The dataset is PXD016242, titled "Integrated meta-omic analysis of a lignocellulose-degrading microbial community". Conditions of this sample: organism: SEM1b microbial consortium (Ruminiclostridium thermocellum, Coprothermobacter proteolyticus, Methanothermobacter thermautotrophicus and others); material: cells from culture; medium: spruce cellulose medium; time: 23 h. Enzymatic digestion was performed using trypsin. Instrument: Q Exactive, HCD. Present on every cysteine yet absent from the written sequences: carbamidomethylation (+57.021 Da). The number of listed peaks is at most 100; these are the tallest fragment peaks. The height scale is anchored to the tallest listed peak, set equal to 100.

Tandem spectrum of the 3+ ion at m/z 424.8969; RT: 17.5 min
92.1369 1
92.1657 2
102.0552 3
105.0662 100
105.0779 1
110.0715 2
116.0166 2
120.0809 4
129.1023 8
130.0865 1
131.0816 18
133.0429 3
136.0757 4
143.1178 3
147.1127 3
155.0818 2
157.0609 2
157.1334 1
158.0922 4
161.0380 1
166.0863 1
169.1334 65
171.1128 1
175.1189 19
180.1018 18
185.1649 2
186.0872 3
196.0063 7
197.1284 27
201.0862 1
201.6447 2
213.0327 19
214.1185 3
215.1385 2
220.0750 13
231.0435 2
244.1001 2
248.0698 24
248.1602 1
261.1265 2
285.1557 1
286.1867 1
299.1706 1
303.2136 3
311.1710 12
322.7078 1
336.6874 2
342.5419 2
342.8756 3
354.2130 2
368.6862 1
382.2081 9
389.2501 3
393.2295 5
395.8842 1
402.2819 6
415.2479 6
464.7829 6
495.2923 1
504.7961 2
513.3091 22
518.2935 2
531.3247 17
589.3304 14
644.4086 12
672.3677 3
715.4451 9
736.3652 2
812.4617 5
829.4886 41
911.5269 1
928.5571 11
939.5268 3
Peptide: SCPVNAIEVKR 99%
Mods: only the fixed ones | Molecular formula: C53H93N17O17S | Calculated mass: 1271.6656 Da | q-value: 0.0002 | Organism: Methanothermobacter thermautotrophicus | Measured neutral mass: 1271.669 Da | Order not fixed by the main ion series: none
Matched peaks:
mz,ion
175.1189,y1
303.2136,y2
402.2819,y3
201.6447,y3(2+)
531.3247,y4
644.4086,y5
322.7078,y5(2+)
715.4451,y6
829.4886,y7
415.2479,y7(2+)
928.5571,y8
464.7829,y8(2+)
513.3091,y9(2+)
342.5419,y9(3+)
395.8842,y10(3+)
248.0698,b2
158.0922,y1-NH3
286.1867,y2-NH3
812.4617,y7-NH3
911.5269,y8-NH3
504.7961,y9-NH3(2+)
220.0750,a2
285.1557,int(VNA)
299.1706,int(NAI)
311.1710,int(PVN)
382.2081,int(PVNA)
495.2923,int(PVNAI)
102.0552,immonium E
133.0429,immonium C(cam)
342.8756,y9(3+)+i